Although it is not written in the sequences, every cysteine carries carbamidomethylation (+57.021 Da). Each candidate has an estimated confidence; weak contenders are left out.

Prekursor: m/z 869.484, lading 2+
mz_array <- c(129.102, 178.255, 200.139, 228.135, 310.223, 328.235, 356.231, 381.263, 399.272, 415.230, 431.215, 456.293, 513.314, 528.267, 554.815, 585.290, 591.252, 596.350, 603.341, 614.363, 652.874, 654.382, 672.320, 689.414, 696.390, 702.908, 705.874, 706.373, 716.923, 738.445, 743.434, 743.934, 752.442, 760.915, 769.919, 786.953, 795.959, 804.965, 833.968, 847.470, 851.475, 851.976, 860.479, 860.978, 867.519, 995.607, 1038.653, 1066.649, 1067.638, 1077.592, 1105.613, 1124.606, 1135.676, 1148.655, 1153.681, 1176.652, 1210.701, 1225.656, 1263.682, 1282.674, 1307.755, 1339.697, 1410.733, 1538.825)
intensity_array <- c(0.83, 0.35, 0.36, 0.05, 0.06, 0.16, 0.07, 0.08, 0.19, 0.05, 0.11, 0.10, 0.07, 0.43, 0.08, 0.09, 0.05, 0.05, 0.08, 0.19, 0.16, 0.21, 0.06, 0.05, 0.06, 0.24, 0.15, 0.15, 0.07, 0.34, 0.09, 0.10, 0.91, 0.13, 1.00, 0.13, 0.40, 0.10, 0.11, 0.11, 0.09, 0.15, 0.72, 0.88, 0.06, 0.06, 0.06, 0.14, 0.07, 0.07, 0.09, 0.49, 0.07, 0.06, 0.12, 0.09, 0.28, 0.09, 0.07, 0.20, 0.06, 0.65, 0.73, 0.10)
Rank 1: AKKAGGTPRKASGPPVSE [99%]
Bond coverage: 16 of 17 | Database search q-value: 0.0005 | Termini: one end was not made by the enzyme | Residues the ladder does not order: P8-R9
Marked peaks: y4 (431.215) | y5 +P (528.267) | y6 +G (585.290) | y7 +S (672.320) | y11 (1124.606) | y12 +T (1225.656) | y13 +G (1282.674) | y14 +G (1339.697) | y15 +A (1410.733) | y15^2+ (705.874) | y16 +K (1538.825) | y16^2+ (769.919) | y17^2+ +K (833.968) | b2 +AK (200.139) | b3 +K (328.235) | b4 +A (399.272) | b5 +G (456.293) | b6 +G (513.314) | b7 +T (614.363) | b9 +PR (867.519) | b10 +K (995.607) | b11 +A (1066.649) | b12 +S (1153.681) | b13 +G (1210.701) | b14 +P (1307.755) | b14^2+ (654.382) | b15^2+ +P (702.908) | b16^2+ +V (752.442) | b17^2+ +S (795.959) | y16-H2O^2+ (760.915) | b3-H2O (310.223) | b4-H2O (381.263) | b7-H2O (596.350) | b12-H2O (1135.676) | b16-H2O^2+ (743.434) | b16-NH3^2+ (743.934) | b17-H2O^2+ (786.953) | a11 (1038.653) | parent-H2O^2+ (860.479) | parent-NH3^2+ (860.978) | y15^2+ 13C (706.373)

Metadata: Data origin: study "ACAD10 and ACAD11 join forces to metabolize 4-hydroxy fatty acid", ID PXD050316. The sample material stems from Homo sapiens. Experimental condition: material: cell lysate affinity pull-down; extract: anti-HA pull-down. Proteins were cut into peptides with Glu-C. Setup: Orbitrap Fusion Lumos, HCD.